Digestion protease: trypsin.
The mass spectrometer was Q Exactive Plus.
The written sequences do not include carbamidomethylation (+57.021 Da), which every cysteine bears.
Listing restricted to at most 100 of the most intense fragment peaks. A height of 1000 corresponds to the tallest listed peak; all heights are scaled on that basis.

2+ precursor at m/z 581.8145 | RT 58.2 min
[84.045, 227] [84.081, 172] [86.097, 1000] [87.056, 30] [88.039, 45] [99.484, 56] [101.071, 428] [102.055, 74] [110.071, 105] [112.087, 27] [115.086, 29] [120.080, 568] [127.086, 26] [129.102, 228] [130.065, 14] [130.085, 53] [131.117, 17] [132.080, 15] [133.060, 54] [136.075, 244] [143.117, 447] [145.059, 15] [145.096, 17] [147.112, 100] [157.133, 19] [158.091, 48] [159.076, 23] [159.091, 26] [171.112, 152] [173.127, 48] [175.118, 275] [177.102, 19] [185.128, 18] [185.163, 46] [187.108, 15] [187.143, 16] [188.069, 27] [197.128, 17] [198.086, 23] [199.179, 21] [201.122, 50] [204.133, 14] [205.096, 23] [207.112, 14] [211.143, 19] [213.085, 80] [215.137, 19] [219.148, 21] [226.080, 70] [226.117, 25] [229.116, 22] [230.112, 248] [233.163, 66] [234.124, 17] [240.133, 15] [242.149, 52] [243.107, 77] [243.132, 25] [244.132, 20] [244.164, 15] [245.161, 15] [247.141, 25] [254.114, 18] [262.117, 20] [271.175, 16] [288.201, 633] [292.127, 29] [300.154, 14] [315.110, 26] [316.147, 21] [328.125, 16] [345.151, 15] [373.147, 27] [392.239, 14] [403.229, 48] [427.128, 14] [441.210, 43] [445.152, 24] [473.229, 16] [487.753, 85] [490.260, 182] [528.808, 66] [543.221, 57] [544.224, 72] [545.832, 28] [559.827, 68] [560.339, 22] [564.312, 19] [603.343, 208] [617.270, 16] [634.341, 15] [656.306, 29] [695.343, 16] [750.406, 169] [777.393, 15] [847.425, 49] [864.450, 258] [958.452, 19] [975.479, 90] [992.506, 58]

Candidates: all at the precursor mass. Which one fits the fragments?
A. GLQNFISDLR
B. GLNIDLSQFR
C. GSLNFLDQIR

It is A, GLQNFISDLR. Matches among the b and y ions: 9 for A, 3 for B and 3 for C.

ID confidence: confident
Peak assignments:
  84.045 imm(Q-NH3)
  86.097 imm(L/I)
  87.056 imm(N)
  88.039 imm(D)
  101.071 imm(Q)
  112.087 imm(R-NH3)
  120.080 imm(F)
  143.117 a2
  158.091 y1-NH3
  171.112 b2
  173.127 int. IS-CO
  175.118 y1
  201.122 int. IS
  229.116 int. DL
  234.124 int. NF-CO
  242.149 int. LQ
  243.107 int. QN
  262.117 int. NF
  271.175 a3
  288.201 y2
  316.147 int. ISD
  403.229 y3
  473.229 y4-NH3
  487.753 y8-H2O^2+
  490.260 y4
  603.343 y5
  750.406 y6
  847.425 y7-NH3
  864.450 y7
  975.479 y8-NH3
  992.506 y8